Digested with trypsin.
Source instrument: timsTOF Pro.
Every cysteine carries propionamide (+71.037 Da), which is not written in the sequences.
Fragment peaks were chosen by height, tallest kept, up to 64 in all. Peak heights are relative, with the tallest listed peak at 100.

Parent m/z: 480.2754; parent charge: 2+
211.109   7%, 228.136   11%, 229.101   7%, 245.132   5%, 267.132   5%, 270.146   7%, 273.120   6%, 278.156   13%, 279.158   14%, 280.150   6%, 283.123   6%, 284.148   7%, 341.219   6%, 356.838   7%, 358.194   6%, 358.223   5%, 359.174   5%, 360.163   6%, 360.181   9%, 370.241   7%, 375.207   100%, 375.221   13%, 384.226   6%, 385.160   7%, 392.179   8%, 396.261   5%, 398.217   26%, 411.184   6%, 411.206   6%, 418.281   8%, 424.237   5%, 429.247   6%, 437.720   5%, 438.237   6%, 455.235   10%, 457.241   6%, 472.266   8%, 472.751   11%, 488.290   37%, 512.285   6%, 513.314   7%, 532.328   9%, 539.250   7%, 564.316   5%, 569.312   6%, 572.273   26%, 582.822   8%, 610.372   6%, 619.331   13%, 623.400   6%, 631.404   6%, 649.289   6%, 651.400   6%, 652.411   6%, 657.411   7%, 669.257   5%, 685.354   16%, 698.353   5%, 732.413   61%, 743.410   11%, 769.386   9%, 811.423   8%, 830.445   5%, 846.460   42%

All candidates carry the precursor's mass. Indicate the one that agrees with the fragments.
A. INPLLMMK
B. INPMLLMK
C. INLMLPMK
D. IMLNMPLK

C
b and y ions matched to peaks: 4 for A, 5 for B, 9 for C and 4 for D.

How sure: high, 99%
Fragment assignments:
211.109	b2-17
228.136	b2
229.101	int PM
245.132	int LM
278.156	y2
341.219	b3
358.194	y6-17^2
359.174	int NLM
375.207	y3
455.235	b4-17
472.266	b4
488.290	y4
619.331	y5
732.413	y6
846.460	y7